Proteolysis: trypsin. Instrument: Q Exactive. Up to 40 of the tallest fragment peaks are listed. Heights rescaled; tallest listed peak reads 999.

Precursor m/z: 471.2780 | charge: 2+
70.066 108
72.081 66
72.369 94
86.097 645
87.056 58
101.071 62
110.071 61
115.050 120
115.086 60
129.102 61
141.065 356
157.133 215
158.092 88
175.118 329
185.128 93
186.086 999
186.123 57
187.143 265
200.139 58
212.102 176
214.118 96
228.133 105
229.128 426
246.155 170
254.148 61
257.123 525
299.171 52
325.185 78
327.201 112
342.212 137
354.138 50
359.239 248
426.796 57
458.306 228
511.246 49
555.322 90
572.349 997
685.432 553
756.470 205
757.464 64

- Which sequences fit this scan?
  GGAAINVLAR
Certainty: confident, 99%
Could also be: none in contention

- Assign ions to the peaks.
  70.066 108 n/a
72.081 66 imm V
72.369 94 n/a
86.097 645 imm L/I
87.056 58 a2
101.071 62 n/a
110.071 61 n/a
115.050 120 b2
115.086 60 n/a
129.102 61 n/a
141.065 356 n/a
157.133 215 int AI-CO
158.092 88 a3
175.118 329 y1
185.128 93 int AI
186.086 999 b3
186.123 57 int NV-CO
187.143 265 n/a
200.139 58 int IN-CO
212.102 176 n/a
214.118 96 int NV
228.133 105 int IN
229.128 426 y2-NH3
246.155 170 y2
254.148 61 n/a
257.123 525 b4
299.171 52 int AIN
325.185 78 n/a
327.201 112 int INV
342.212 137 y3-NH3
354.138 50 n/a
359.239 248 y3
426.796 57 n/a
458.306 228 y4
511.246 49 n/a
555.322 90 y5-NH3
572.349 997 y5
685.432 553 y6
756.470 205 y7
757.464 64 n/a

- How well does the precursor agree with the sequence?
  Theoretical m/z = 471.2800, thus error = -4.2 ppm.

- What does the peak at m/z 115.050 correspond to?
  That peak, m/z 115.050, is b2: the first 2 residues (GG), charge 1+.

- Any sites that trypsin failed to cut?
  Missed sites: 0.

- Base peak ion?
  m/z 186.086 is due to b3, that is, the first 3 residues (GGA), charge 1+.